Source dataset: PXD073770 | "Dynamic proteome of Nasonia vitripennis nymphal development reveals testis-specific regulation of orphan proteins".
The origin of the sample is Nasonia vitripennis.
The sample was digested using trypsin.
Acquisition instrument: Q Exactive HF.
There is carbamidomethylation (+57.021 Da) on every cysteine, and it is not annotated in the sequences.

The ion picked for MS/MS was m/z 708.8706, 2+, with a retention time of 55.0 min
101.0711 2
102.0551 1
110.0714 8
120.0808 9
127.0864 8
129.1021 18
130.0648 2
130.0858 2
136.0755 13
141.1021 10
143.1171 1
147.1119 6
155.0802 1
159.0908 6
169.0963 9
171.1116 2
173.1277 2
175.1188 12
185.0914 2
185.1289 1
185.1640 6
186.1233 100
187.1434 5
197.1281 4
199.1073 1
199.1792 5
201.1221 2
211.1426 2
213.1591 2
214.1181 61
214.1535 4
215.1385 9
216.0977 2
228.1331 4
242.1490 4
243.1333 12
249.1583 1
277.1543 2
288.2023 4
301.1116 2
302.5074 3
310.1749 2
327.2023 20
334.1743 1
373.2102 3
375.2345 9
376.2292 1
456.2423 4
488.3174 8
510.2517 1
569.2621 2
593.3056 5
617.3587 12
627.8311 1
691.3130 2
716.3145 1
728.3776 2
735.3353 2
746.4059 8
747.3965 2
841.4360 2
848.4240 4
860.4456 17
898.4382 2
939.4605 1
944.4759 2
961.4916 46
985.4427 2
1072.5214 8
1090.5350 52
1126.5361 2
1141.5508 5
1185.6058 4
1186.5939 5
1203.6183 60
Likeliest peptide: NVLETNEELSIR
Reliability: very strong, 99%
Mods: none | Intensity explained: 73% | Bonds covered: 10 of 11 | From protein: Heat shock protein 83 (100114164, A0A7M7G1R4) | Neutral mass: 1415.727 Da
Peak annotations: a2+ (186.1233); b2+ (214.1181); y10+ (1203.6183); y9+ (1090.5350); y8+ (961.4916); b3+ (327.2023); y7+ (860.4456); y1+ (175.1188); y5+ (617.3587); internal LE (243.1333); internal LE-CO (215.1385); y3+ (375.2345); y6+ (746.4059); y9-H2O+ (1072.5214); y4+ (488.3174); internal VL-CO (185.1640); y10-H2O++ (593.3056); y10-NH3+ (1186.5939); y10-H2O+ (1185.6058); b4+ (456.2423); y2+ (288.2023); internal LS (201.1221); b3-NH3+ (310.1749); internal VL (213.1591); internal TN (216.0977); internal LS-CO (173.1277); E immonium (102.0551)